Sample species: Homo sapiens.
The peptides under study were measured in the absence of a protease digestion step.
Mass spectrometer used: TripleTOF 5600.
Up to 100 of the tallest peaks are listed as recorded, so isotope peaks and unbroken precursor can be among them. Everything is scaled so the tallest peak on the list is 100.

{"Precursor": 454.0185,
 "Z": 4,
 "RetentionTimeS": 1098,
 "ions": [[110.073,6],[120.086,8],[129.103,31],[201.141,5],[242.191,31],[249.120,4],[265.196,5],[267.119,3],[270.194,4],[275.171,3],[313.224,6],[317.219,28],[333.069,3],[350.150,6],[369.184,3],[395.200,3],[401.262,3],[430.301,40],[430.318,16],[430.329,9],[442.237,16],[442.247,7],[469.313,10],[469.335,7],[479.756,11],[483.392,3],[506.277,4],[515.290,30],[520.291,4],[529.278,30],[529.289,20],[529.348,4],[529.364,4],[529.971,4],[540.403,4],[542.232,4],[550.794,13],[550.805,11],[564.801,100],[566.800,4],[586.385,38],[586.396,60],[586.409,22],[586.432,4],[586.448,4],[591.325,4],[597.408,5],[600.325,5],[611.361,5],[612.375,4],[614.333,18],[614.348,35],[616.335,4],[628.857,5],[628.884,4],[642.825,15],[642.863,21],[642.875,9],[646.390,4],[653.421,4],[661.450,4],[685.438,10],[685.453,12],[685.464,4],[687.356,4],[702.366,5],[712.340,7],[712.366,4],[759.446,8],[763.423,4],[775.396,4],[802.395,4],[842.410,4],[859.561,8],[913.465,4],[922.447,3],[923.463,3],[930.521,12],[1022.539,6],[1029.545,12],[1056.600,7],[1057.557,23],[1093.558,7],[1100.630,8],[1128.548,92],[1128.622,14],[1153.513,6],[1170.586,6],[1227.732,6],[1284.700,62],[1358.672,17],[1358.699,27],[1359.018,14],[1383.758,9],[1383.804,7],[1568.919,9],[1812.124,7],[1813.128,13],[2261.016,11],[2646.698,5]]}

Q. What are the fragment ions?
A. {"317.219": "y3", "430.301": "y4", "529.364": "y5", "586.396": "y6", "685.464": "y7", "442.237": "b4", "479.756": "b8++", "1057.557": "b9", "529.278": "b9++", "564.801": "b10++", "614.333": "b11++", "1284.700": "b12", "1383.758": "b13", "612.375": "y12-NH3++", "712.366": "b6-NH3", "313.224": "IKA internal"}

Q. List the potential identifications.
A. AVRDMRQTVAVGVIKAV
Match probability: 0.99

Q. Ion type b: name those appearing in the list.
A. b4, b8, b9, b10, b11, b12 and b13.

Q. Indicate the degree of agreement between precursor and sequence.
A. m/z calculated: 454.0174. Resulting error: +2.5 ppm.

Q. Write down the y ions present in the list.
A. y3, y4, y5, y6 and y7.